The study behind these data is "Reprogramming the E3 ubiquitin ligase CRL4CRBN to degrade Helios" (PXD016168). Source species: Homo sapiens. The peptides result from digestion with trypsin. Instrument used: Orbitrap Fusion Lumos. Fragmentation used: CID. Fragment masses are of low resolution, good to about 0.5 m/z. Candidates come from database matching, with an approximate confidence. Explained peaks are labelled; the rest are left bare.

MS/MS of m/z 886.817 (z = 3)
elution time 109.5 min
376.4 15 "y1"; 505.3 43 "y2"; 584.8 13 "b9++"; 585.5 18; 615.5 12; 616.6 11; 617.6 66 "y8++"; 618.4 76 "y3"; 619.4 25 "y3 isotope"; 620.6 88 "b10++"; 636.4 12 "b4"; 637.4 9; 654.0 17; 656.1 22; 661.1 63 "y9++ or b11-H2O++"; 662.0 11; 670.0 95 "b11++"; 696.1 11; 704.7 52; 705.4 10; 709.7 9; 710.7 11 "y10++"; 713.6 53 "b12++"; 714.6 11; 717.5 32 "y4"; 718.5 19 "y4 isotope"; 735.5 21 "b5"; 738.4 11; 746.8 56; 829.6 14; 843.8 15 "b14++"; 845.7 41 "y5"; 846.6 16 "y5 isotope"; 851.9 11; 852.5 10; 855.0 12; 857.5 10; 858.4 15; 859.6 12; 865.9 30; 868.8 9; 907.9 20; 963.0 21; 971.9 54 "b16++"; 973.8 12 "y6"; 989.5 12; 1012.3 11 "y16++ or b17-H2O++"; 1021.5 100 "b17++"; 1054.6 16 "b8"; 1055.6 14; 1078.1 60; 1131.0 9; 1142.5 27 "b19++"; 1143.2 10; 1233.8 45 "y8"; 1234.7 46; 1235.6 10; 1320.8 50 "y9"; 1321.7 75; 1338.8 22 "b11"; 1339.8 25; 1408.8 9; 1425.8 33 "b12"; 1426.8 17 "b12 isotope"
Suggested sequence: [+229.1629]-LGHVVM[+15.9949]GN[+0.9840]NAVSPYQQVIEK[+229.1629]
How sure: more likely than not, 70%
Other possibilities: [+229.1629]-LGHVVM[+15.9949]GNN[+0.9840]AVSPYQQVIEK[+229.1629], less likely, 25%
Localization is not certain.
Organism: Homo sapiens
Precursor neutral mass: 2657.429 Da